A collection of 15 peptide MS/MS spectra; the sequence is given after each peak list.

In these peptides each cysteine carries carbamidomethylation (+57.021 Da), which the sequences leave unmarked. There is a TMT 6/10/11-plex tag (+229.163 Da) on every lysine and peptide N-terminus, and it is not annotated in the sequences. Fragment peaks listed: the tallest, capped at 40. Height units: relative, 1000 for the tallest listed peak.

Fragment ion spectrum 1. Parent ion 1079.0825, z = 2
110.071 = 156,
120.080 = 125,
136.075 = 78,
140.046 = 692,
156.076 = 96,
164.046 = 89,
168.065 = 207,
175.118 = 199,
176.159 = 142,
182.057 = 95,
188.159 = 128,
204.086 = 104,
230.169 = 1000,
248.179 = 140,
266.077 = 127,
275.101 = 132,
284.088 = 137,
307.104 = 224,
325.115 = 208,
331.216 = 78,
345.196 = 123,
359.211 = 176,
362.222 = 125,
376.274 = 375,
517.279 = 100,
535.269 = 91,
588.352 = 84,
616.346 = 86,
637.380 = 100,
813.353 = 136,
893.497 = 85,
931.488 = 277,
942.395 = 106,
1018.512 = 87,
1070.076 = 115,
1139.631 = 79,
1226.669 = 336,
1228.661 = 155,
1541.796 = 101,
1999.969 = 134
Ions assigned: y1+ at 175.118 | y10+ at 1139.631 | y11+ at 1226.669 | b1+ at 359.211 | b3+ at 517.279 | b4+ at 616.346 | b7+ at 931.488 | b8+ at 1018.512 | b10+ at 1228.661 | b13+ at 1541.796 | a1+ at 331.216 | a4+ at 588.352 | precursor-H2O++ at 1070.076 | intact tag at 230.169
Best match: ETGVSLDSPIPESILSQR
Probability correct: 0.90
Not ruled out: -
Mods: only the fixed ones | Explained intensity: 41% | From protein: PH domain-containing protein (NEMVEDRAFT_v1g247546, A7SUU5) | Protein's organism: Nematostella vectensis

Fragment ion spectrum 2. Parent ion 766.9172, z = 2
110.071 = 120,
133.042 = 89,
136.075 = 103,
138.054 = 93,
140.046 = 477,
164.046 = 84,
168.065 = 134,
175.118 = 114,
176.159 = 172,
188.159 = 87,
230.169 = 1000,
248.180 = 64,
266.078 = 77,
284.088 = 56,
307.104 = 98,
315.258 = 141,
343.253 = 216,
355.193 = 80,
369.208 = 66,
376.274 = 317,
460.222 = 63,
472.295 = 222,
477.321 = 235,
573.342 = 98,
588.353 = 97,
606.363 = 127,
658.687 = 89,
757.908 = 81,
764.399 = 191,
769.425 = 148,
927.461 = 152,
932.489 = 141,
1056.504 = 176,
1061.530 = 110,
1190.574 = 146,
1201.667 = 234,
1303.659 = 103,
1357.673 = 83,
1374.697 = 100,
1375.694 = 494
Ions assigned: y1+ at 376.274 | y2+ at 477.321 | y3+ at 606.363 | y4+ at 769.425 | y5+ at 932.489 | y6+ at 1061.530 | y7+ at 1190.574 | b1+ at 343.253 | b2+ at 472.295 | b4+ at 764.399 | b5+ at 927.461 | b6+ at 1056.504 | y3-H2O+ at 588.353 | a1+ at 315.258 | a3+ at 573.342 | precursor-H2O++ at 757.908 | imm(Y) at 136.075 | intact tag at 230.169
Best match: LEEYYETK
Probability correct: 0.99
Not ruled out: -
Mods: only the fixed ones | Explained intensity: 55%

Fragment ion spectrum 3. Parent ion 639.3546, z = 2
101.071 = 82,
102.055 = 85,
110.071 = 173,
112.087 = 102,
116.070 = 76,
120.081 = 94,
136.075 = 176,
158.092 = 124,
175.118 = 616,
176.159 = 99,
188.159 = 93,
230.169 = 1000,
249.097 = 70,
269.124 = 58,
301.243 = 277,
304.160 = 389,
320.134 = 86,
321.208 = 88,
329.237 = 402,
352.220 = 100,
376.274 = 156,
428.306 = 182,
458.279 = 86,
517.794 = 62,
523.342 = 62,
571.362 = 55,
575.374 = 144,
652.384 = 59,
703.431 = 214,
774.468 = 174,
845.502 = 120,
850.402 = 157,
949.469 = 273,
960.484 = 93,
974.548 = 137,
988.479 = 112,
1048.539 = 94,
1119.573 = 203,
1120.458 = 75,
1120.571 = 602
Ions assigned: y1+ at 175.118 | y2+ at 304.160 | y7+ at 850.402 | y8+ at 949.469 | b1+ at 329.237 | b2+ at 428.306 | b3+ at 575.374 | b4+ at 703.431 | b5+ at 774.468 | b6+ at 845.502 | b7+ at 974.548 | y1-NH3+ at 158.092 | a1+ at 301.243 | imm(Q) at 101.071 | imm(E) at 102.055 | imm(R-NH3) at 112.087 | imm(F) at 120.081 | intact tag at 230.169
Best match: VVFQAAEER
Probability correct: 0.99
Not ruled out: -
Mods: only the fixed ones | Explained intensity: 63% | From protein: Uncharacterized protein (NEMVEDRAFT_v1g20072, A7S3A8) | Protein's organism: Nematostella vectensis

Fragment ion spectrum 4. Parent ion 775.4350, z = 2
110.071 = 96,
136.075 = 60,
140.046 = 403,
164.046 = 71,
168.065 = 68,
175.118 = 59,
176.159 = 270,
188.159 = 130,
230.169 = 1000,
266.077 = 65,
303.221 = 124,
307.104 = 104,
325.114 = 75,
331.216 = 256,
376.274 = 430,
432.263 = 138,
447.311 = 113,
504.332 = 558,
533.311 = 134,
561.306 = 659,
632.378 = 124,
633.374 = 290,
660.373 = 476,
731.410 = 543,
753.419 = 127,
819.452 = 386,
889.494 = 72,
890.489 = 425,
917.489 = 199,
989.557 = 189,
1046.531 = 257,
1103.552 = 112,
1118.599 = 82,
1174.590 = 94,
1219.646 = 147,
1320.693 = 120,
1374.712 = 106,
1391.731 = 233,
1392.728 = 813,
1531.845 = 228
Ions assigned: y1+ at 376.274 | y2+ at 447.311 | y3+ at 504.332 | y4+ at 633.374 | y5+ at 819.452 | y6+ at 890.489 | y7+ at 989.557 | y8+ at 1118.599 | y9+ at 1219.646 | b1+ at 331.216 | b2+ at 432.263 | b3+ at 561.306 | b4+ at 660.373 | b5+ at 731.410 | b6+ at 917.489 | b7+ at 1046.531 | b8+ at 1103.552 | b9+ at 1174.590 | a1+ at 303.221 | a3+ at 533.311 | a4+ at 632.378 | a6+ at 889.494 | intact tag at 230.169
Best match: TTEVAWEGAK
Probability correct: 0.99
Not ruled out: -
Mods: only the fixed ones | Explained intensity: 69% | From protein: MARVEL domain-containing protein (NEMVEDRAFT_v1g231875, A7RIV0) | Protein's organism: Nematostella vectensis

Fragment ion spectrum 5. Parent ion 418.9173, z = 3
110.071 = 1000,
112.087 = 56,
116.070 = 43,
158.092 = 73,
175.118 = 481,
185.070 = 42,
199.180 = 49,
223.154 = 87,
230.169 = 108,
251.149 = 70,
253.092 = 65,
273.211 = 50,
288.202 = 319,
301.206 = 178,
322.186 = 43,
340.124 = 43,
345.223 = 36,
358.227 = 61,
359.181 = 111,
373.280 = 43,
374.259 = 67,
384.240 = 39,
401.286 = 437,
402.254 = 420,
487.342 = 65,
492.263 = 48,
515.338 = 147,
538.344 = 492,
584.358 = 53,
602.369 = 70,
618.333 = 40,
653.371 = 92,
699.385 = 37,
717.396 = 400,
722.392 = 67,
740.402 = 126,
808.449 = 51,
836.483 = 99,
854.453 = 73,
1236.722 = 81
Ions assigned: y1+ at 175.118 | y2+ at 288.202 | y3+ at 401.286 | y4+ at 538.344 | y5+ at 653.371 | y6+ at 740.402 | b1+ at 301.206 | b2+ at 402.254 | b3+ at 515.338 | b4+ at 602.369 | b5+ at 717.396 | b6+ at 854.453 | y1-NH3+ at 158.092 | y6-H2O+ at 722.392 | b2-H2O+ at 384.240 | b4-H2O+ at 584.358 | b5-H2O+ at 699.385 | a1+ at 273.211 | a2+ at 374.259 | a3+ at 487.342 | internal HI-CO at 223.154 | internal HI at 251.149 | internal DH at 253.092 | internal SDH at 340.124 | imm(H) at 110.071 | imm(R-NH3) at 112.087 | intact tag at 230.169
Best match: ATLSDHILR
Probability correct: 0.99
Not ruled out: -
Mods: only the fixed ones | Explained intensity: 87% | From protein: ubiquitinyl hydrolase 1 (NEMVEDRAFT_v1g172156, A7SMM5) | Protein's organism: Nematostella vectensis

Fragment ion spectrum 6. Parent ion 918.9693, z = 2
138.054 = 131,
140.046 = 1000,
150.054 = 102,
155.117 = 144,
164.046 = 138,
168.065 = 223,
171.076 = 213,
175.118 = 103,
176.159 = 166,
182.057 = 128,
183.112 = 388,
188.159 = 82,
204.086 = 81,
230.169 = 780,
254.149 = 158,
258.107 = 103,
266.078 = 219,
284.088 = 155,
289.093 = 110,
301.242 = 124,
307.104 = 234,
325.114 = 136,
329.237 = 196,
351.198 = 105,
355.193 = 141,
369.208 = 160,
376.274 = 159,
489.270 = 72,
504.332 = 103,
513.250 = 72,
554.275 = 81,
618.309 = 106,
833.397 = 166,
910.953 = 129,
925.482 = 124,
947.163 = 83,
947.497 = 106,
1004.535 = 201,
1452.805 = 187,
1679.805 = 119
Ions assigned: y1+ at 376.274 | y2+ at 504.332 | y7+ at 1004.535 | b1+ at 329.237 | b2+ at 489.270 | b3+ at 618.309 | b5+ at 833.397 | a1+ at 301.242 | intact tag at 230.169
Best match: VCETNPGNTMQK
Probability correct: 0.99
Not ruled out: -
Mods: only the fixed ones | Explained intensity: 26% | From protein: SUEL-type lectin domain-containing protein (NEMVEDRAFT_v1g232015, A7RMJ7) | Protein's organism: Nematostella vectensis

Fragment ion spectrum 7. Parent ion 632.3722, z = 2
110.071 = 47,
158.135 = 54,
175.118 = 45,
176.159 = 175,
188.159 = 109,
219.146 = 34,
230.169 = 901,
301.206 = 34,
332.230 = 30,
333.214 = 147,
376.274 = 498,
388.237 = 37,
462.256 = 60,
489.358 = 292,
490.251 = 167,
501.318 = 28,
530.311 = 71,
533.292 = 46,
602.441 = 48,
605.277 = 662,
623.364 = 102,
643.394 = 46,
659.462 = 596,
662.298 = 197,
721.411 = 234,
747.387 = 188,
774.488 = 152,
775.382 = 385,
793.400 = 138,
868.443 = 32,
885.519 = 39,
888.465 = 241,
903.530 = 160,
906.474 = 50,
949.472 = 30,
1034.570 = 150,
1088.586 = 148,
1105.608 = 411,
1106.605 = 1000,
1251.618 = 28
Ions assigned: y1+ at 376.274 | y2+ at 489.358 | y3+ at 602.441 | y4+ at 659.462 | y5+ at 774.488 | y6+ at 903.530 | b2+ at 490.251 | b3+ at 605.277 | b4+ at 662.298 | b5+ at 775.382 | b6+ at 888.465 | y6-H2O+ at 885.519 | a1+ at 333.214 | a2+ at 462.256 | a5+ at 747.387 | precursor-H2O++ at 623.364 | intact tag at 230.169
Best match: MEDGIIK
Probability correct: 0.99
Not ruled out: -
Mods: only the fixed ones | Explained intensity: 62% | From protein: acetyl-CoA C-acetyltransferase (NEMVEDRAFT_v1g239738, A7RPB4) | Protein's organism: Nematostella vectensis

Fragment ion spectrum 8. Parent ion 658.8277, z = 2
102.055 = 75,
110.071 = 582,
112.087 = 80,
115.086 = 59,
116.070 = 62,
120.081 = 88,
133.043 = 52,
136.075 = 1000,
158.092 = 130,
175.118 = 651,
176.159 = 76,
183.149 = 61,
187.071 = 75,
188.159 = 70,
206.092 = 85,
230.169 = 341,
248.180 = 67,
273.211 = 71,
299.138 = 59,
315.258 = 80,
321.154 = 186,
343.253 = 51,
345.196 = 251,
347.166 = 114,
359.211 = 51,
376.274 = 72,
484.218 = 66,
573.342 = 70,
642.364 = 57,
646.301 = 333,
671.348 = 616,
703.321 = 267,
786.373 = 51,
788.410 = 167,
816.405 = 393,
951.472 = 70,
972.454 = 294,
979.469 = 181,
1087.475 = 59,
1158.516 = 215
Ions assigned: y1+ at 175.118 | y5+ at 671.348 | y6+ at 786.373 | y7+ at 972.454 | b1+ at 345.196 | b3+ at 646.301 | b4+ at 703.321 | b5+ at 816.405 | b6+ at 979.469 | y1-NH3+ at 158.092 | y2-NH3+ at 321.154 | y3-NH3+ at 484.218 | a5+ at 788.410 | a6+ at 951.472 | imm(R-NH3) at 112.087 | imm(Y) at 136.075 | intact tag at 230.169
Best match: DWDGLYYR
Probability correct: 0.99
Not ruled out: -
Mods: only the fixed ones | Explained intensity: 69% | From protein: Uncharacterized protein (NEMVEDRAFT_v1g241555, A7RYG2) | Protein's organism: Nematostella vectensis

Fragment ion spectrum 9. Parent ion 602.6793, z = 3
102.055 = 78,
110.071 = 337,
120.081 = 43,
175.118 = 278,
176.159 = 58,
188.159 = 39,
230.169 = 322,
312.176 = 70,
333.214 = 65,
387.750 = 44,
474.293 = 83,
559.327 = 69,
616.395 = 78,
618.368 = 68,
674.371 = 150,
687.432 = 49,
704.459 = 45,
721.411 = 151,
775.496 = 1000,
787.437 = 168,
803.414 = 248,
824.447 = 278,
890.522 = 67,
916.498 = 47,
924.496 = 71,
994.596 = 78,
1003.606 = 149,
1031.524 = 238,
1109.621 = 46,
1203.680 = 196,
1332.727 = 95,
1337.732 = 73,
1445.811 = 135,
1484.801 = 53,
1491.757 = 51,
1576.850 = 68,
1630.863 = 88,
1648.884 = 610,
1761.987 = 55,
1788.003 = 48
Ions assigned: y1+ at 175.118 | y4+ at 704.459 | y5+ at 775.496 | y6+ at 890.522 | y7+ at 1003.606 | y9+ at 1203.680 | y10+ at 1332.727 | y11+ at 1445.811 | b2+ at 474.293 | b4+ at 674.371 | b5+ at 803.414 | b6+ at 916.498 | b7+ at 1031.524 | y3-NH3+ at 616.395 | y4-NH3+ at 687.432 | a1+ at 333.214 | imm(E) at 102.055 | intact tag at 230.169
Best match: MIEAELDAATKR
Probability correct: 0.99
Not ruled out: -
Mods: only the fixed ones | Explained intensity: 56% | From protein: Laminin subunit beta-1 (NEMVEDRAFT_v1g187372, A7S9X8) | Protein's organism: Nematostella vectensis

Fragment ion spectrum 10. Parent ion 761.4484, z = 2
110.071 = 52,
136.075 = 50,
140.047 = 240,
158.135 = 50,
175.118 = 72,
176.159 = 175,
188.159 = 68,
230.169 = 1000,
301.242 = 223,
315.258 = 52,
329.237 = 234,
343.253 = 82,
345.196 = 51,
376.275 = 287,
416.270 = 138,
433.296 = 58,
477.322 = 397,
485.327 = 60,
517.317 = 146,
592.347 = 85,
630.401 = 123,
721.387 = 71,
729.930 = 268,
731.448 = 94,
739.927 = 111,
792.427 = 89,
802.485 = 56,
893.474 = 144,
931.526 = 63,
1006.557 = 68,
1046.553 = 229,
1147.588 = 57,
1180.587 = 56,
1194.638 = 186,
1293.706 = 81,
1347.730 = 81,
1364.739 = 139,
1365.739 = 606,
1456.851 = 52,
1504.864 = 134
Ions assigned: y1+ at 376.275 | y2+ at 433.296 | b1+ at 345.196 | y2-NH3+ at 416.270 | intact tag at 230.169
Best match: DTTITSIQGK
Probability correct: 0.90
Not ruled out: -
Mods: only the fixed ones | Explained intensity: 25% | From protein: Nicalin (NEMVEDRAFT_v1g191831, A7SNU3) | Protein's organism: Nematostella vectensis

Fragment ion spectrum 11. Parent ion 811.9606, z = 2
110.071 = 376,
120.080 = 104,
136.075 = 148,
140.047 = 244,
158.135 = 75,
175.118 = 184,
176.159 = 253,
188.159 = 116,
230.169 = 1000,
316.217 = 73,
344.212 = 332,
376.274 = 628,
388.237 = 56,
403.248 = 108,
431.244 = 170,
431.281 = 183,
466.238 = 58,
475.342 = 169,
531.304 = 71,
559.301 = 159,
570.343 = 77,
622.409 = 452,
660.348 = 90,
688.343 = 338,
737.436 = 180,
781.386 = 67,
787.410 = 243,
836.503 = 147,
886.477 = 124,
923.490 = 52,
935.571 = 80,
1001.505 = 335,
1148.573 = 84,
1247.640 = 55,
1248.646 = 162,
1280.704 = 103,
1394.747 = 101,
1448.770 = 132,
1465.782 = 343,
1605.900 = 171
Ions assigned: y1+ at 376.274 | y2+ at 475.342 | y3+ at 622.409 | y4+ at 737.436 | y5+ at 836.503 | y6+ at 935.571 | b1+ at 344.212 | b2+ at 431.244 | b3+ at 559.301 | b4+ at 688.343 | b5+ at 787.410 | b6+ at 886.477 | b7+ at 1001.505 | b8+ at 1148.573 | b9+ at 1247.640 | a1+ at 316.217 | a2+ at 403.248 | a3+ at 531.304 | a4+ at 660.348 | imm(F) at 120.080 | intact tag at 230.169
Best match: NSQEVVDFVK
Probability correct: 0.99
Not ruled out: -
Mods: only the fixed ones | Explained intensity: 63% | From protein: protein-serine/threonine phosphatase (NEMVEDRAFT_v1g137089, A7SXS4) | Protein's organism: Nematostella vectensis

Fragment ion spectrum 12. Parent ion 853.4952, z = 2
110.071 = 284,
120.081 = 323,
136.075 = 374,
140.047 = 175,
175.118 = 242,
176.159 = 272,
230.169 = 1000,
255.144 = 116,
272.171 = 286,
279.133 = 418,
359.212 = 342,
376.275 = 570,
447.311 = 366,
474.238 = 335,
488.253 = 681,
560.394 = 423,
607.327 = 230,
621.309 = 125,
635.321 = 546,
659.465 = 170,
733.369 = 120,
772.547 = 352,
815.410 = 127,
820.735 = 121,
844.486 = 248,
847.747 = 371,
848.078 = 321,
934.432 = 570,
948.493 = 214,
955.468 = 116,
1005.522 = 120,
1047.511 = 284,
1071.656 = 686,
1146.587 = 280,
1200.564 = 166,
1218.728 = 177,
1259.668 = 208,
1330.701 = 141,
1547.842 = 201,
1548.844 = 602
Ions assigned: y1+ at 376.275 | y2+ at 447.311 | y3+ at 560.394 | y4+ at 659.465 | y5+ at 772.547 | y8+ at 1071.656 | y9+ at 1218.728 | b1+ at 359.212 | b2+ at 488.253 | b3+ at 635.321 | b6+ at 934.432 | b7+ at 1047.511 | b8+ at 1146.587 | b9+ at 1259.668 | b10+ at 1330.701 | a3+ at 607.327 | precursor-H2O++ at 844.486 | imm(F) at 120.081 | intact tag at 230.169
Best match: EEFPSDLVLAK
Probability correct: 0.99
Not ruled out: -
Mods: only the fixed ones | Explained intensity: 60% | From protein: Thioredoxin domain-containing protein (NEMVEDRAFT_v1g237233, A7SG87) | Protein's organism: Nematostella vectensis

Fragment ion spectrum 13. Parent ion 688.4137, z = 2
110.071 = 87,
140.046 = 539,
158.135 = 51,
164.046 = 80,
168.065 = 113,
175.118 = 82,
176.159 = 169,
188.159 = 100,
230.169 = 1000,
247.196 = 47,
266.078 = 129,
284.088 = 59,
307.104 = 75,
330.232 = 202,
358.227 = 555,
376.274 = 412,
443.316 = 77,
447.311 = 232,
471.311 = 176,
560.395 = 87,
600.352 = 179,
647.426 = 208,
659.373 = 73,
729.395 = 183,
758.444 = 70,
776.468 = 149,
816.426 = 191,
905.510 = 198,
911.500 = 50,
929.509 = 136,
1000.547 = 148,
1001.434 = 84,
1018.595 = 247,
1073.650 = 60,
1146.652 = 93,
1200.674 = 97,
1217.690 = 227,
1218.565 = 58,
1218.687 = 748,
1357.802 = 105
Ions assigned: y1+ at 376.274 | y2+ at 447.311 | y3+ at 560.395 | y4+ at 647.426 | y5+ at 776.468 | y6+ at 905.510 | y7+ at 1018.595 | b1+ at 358.227 | b2+ at 471.311 | b3+ at 600.352 | b4+ at 729.395 | b5+ at 816.426 | b6+ at 929.509 | b7+ at 1000.547 | b6-H2O+ at 911.500 | a1+ at 330.232 | a2+ at 443.316 | intact tag at 230.169
Best match: QIEESLAK
Probability correct: 0.99
Not ruled out: -
Mods: only the fixed ones | Explained intensity: 58%

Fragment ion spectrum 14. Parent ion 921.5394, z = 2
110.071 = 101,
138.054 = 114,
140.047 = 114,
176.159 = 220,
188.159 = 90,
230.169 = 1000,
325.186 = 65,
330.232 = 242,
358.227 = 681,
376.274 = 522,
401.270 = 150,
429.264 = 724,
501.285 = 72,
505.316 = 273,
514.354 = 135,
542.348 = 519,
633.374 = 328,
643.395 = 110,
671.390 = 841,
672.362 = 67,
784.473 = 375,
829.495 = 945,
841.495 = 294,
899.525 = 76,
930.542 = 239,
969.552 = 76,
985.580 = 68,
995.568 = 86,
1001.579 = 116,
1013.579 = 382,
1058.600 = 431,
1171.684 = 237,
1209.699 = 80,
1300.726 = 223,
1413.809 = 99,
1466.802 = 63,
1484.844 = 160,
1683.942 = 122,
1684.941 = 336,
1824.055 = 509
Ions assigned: y1+ at 376.274 | y2+ at 505.316 | y3+ at 633.374 | y5+ at 829.495 | y6+ at 930.542 | y7+ at 1001.579 | y8+ at 1058.600 | y9+ at 1171.684 | y10+ at 1300.726 | y11+ at 1413.809 | y12+ at 1484.844 | b1+ at 358.227 | b2+ at 429.264 | b3+ at 542.348 | b4+ at 671.390 | b5+ at 784.473 | b6+ at 841.495 | b8+ at 1013.579 | b10+ at 1209.699 | b12+ at 1466.802 | b8-H2O+ at 995.568 | a1+ at 330.232 | a2+ at 401.270 | a3+ at 514.354 | a4+ at 643.395 | a8+ at 985.580 | internal PVQ at 325.186 | intact tag at 230.169
Best match: QAIELGATPVQEK
Probability correct: 0.99
Not ruled out: -
Mods: only the fixed ones | Explained intensity: 83% | From protein: SEC7 domain-containing protein (NEMVEDRAFT_v1g102625, A7S350) | Protein's organism: Nematostella vectensis

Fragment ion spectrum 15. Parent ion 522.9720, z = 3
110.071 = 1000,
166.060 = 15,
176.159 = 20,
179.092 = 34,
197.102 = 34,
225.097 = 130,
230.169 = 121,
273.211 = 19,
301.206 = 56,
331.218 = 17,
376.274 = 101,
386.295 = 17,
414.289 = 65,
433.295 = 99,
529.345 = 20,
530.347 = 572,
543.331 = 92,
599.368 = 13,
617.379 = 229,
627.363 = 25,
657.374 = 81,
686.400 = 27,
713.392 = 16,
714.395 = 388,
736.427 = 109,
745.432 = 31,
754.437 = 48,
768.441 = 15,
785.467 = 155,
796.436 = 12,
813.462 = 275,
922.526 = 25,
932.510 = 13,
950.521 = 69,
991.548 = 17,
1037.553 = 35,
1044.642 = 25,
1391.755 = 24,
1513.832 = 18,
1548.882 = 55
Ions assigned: y1+ at 376.274 | y2+ at 433.295 | y3+ at 530.347 | y4+ at 617.379 | y5+ at 754.437 | b1+ at 301.206 | b2+ at 414.289 | b3+ at 543.331 | b4+ at 657.374 | b5+ at 714.395 | b6+ at 813.462 | b7+ at 950.521 | b8+ at 1037.553 | y4-H2O+ at 599.368 | y5-H2O+ at 736.427 | b6-NH3+ at 796.436 | b7-H2O+ at 932.510 | a1+ at 273.211 | a2+ at 386.295 | a5+ at 686.400 | a6+ at 785.467 | a7+ at 922.526 | internal HS-CO at 197.102 | internal HS at 225.097 | imm(H) at 110.071 | intact tag at 230.169
Best match: AIENGVHSPGK
Probability correct: 0.99
Not ruled out: -
Mods: only the fixed ones | Explained intensity: 92%

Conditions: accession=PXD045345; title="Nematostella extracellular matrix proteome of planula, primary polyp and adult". Organism(s): Nematostella vectensis. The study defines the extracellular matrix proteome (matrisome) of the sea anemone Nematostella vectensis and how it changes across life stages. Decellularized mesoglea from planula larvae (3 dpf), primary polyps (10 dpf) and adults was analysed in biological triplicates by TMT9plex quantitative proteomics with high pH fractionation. The proteins had been digested by trypsin. Acquired on Q Exactive.